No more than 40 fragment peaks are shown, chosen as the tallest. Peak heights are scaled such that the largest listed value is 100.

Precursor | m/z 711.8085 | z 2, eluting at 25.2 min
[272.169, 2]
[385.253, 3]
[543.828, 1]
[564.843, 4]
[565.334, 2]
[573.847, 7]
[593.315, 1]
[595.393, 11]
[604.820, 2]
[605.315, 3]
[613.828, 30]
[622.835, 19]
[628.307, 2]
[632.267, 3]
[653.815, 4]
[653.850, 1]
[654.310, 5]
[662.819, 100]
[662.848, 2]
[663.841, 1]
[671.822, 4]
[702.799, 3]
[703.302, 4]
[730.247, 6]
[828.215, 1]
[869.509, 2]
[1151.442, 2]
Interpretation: S(ph)ELES(ph)GKFLPR
Assignment confidence: probable, 90%
Monoisotopic mass: 1421.5993 Da | Precursor mass error: +2.2 ppm | Share of listed intensity explained: 51% | Protein: Uncharacterized protein KIAA0232 (KIAA0232, Q92628) | Position in protein: 1168-1178 | Taxon: Homo sapiens | Measured neutral mass: 1421.602 Da | Order not shown by the fragments: E2-F8, P10-R11
Peak labels:
[272.169, 2] "y2"
[385.253, 3] "y3"
[543.828, 1] "?"
[564.843, 4] "?"
[565.334, 2] "?"
[573.847, 7] "?"
[593.315, 1] "?"
[595.393, 11] "?"
[604.820, 2] "?"
[605.315, 3] "?"
[613.828, 30] "?"
[622.835, 19] "?"
[628.307, 2] "y10²⁺"
[632.267, 3] "?"
[653.815, 4] "?"
[653.850, 1] "?"
[654.310, 5] "?"
[662.819, 100] "p-H3PO4²⁺"
[662.848, 2] "?"
[663.841, 1] "?"
[671.822, 4] "?"
[702.799, 3] "p-H2O²⁺"
[703.302, 4] "p-NH3²⁺"
[730.247, 6] "?"
[828.215, 1] "?"
[869.509, 2] "?"
[1151.442, 2] "b9"

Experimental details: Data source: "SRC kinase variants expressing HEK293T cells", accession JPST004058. Organism of origin: Homo sapiens. HEK293T cells expressing GFP-fused SRC kinase domain variants were compared with GFP-only control cells. Phosphopeptides were enriched and analysed by phosphoproteomics to study the effects of the variants. Experimental condition: strain: HEK293T; material: cell lysate; extract: TiO2 phosphopeptide enrichment. Digestion of the proteins employed trypsin.